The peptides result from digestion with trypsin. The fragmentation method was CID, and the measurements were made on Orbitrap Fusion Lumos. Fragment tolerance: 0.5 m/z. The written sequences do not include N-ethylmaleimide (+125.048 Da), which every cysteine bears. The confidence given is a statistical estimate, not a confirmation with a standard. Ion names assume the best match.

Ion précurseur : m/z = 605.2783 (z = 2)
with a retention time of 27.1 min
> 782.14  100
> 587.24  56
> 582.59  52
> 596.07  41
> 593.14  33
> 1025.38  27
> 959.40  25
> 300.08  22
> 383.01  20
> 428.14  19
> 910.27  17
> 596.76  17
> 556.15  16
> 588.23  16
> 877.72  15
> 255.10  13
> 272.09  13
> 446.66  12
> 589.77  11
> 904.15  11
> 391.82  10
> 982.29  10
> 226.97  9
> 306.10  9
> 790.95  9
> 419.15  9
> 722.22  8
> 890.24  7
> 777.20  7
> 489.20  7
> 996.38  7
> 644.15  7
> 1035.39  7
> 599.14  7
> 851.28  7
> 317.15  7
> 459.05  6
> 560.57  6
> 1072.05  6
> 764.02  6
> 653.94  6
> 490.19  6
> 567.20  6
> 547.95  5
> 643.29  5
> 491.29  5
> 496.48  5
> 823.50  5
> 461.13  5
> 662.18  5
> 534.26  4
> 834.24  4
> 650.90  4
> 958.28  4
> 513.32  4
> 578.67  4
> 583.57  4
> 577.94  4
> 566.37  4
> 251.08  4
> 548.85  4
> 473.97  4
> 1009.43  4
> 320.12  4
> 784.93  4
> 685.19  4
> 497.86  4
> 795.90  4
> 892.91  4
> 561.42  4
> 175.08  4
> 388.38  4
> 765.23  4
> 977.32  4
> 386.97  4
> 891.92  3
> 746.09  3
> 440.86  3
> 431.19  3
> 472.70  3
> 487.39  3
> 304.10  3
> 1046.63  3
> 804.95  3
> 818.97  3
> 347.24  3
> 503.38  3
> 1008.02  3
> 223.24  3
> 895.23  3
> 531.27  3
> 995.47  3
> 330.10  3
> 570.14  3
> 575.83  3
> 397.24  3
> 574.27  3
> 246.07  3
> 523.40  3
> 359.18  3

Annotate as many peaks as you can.
175.08 y_1, 306.10 y_2, 419.15 y_3, 556.15 y_4, 685.19 y_5, 782.14 y_6, 391.82 y_6^2, 910.27 y_7, 300.08 b_2, 428.14 b_3, 790.95 b_6, 904.15 b_7, 1035.39 b_8, 446.66 y_7-18^2, 272.09 a_2, 596.07 precursor-18^2

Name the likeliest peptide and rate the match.
CAQPEHIMR - near certain, 99%

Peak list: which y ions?
y1, y2, y3, y4, y5, y6 and y7.

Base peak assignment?
m/z 782.14 is due to y_6, that is, the last 6 residues (PEHIMR), charge 1+.